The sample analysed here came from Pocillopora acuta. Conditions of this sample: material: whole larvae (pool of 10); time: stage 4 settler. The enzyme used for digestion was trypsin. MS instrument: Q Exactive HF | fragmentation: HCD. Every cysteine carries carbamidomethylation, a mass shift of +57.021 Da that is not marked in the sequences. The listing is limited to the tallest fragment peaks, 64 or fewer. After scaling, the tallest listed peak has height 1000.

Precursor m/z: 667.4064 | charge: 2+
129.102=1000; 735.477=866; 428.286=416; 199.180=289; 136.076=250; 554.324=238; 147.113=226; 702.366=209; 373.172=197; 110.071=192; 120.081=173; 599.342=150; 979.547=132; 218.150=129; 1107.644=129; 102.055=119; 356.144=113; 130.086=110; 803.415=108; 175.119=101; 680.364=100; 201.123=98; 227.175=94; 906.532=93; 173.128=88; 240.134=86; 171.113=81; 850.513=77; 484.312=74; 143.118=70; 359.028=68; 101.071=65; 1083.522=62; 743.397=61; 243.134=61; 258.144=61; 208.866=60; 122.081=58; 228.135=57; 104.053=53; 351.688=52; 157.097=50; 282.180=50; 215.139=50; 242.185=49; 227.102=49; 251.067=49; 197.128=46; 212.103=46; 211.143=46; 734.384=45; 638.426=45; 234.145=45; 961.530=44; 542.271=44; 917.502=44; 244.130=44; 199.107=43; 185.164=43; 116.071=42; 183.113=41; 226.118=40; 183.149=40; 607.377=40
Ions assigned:
ion	m/z
y1 +K	147.113
y2 +A	218.150
y4 +PL	428.286
y6 +PI	638.426
y7 +P	735.477
y8 +D	850.513
y9 +E	979.547
y10 +K	1107.644
y10^2	554.324
b2 +LI	227.175
b4 +KE	484.312
b5 +D	599.342
b8 +PPI	906.532
y1-H2O	129.102
y1-NH3	130.086
y2-NH3	201.123
y9-H2O	961.530
a2	199.180
int(PI-CO)	183.149
int(PI)	211.143
int(KE-H2O)	240.134
int(IK)	242.185
int(KE)	258.144
int(PLA)	282.180
int(KED)	373.172
imm E	102.055
Peptide matches:
1) LIKEDPPIPLAK (high)
PTMs: none; Elemental formula: C63H108N14O17; Calculated monoisotopic mass: 1332.8017 Da; Matched intensity: 63%; Backbone bonds with an ion: 8 of 11; Order not fixed by the main ion series: P7-I8, P9-L10